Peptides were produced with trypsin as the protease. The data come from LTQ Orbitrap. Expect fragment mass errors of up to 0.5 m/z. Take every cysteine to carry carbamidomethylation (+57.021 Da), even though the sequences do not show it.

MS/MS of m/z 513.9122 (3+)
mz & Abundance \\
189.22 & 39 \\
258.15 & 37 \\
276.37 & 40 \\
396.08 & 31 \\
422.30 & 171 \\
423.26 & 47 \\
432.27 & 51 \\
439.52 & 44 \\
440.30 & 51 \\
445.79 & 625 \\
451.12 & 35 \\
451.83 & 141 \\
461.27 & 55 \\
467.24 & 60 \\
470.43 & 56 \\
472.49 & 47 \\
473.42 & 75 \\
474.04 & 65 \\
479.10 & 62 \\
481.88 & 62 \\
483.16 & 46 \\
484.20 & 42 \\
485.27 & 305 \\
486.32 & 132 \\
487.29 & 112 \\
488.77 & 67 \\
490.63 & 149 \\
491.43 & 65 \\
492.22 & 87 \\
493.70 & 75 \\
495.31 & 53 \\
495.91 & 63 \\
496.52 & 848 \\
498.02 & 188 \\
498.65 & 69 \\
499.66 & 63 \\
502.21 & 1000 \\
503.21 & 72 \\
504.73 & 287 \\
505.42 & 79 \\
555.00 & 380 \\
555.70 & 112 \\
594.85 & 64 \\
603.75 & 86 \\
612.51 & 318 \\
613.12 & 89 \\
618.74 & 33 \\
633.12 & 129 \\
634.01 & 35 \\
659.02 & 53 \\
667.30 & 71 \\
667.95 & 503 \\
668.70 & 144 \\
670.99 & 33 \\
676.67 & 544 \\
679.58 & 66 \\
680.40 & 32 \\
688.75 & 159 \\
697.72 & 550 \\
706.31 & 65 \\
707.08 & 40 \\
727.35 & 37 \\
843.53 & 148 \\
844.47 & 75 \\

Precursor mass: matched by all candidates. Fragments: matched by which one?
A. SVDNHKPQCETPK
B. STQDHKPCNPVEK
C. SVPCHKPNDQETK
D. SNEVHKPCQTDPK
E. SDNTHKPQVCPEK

Selected: B, STQDHKPCNPVEK. Counting the matched b and y ions gives 3 for A, 12 for B, 3 for C, 4 for D and 7 for E.

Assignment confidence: very strong, 99%
Assigned peaks: 189.22 [b2], 258.15 [y2-H2O], 422.30 [y7++ or b11+++], 432.27 [b4], 485.27 [y12+++], 555.00 [y9++], 603.75 [y10-NH3++ or y10-H2O++], 612.51 [y10++], 633.12 [b11++], 676.67 [y11++], 688.75 [b12-H2O++ or b12-NH3++], 697.72 [b12++], 843.53 [y7], 844.47 [y7 isotope]